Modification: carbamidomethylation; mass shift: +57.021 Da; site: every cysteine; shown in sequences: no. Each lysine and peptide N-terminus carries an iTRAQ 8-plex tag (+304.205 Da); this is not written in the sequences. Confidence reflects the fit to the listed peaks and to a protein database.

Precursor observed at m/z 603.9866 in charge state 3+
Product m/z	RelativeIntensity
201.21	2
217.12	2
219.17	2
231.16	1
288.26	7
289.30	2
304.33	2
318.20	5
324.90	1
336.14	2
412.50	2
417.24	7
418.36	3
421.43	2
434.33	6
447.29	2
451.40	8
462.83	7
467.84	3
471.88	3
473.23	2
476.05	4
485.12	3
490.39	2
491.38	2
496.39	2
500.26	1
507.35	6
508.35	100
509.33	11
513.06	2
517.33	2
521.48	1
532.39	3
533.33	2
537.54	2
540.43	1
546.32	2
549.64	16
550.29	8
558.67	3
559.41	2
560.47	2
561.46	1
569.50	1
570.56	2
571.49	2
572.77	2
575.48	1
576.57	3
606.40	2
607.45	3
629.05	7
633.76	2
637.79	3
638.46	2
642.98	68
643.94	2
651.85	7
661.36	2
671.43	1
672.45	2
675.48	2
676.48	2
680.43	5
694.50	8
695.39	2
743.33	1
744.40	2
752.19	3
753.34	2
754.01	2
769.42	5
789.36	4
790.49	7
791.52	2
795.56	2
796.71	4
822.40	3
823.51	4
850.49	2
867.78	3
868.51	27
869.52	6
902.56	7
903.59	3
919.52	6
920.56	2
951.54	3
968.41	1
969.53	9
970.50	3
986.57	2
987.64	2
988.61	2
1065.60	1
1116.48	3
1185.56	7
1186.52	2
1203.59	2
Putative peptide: MGNSTSSFWGK (very strong, 98%)
Modified residues: only the fixed ones
Chemical formula: C66[13C]14H124N20[15N]2O23S
Theoretical neutral mass: 1808.9341 Da
Mass error: +2.1 ppm
Bond coverage: 4 of 10
Measured neutral mass: 1808.938 Da
Stretches of unproven order: M1-N3, S4-S7, F8-W9
Explained peaks: 508.35 is y2 or y6(2+), 642.98 is b9-H2O(2+), 549.64 is b8-H2O(2+) or y7-H2O(2+), 969.53 is b7, 451.40 is y1, 651.85 is b9(2+), 434.33 is y1-NH3, 680.43 is b10(2+), 823.51 is y4-H2O, 607.45 is b3, 970.50 is b7 isotope, 951.54 is b7-H2O

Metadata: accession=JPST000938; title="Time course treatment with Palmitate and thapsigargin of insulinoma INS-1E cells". The sample comes from Rattus rattus. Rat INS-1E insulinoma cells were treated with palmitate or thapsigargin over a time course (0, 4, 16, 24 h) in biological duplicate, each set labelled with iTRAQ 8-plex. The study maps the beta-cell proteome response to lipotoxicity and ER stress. The peptides result from digestion with trypsin. These are CID spectra acquired on LTQ Orbitrap Velos. Low-resolution MS/MS; allow 0.5 m/z on fragment masses.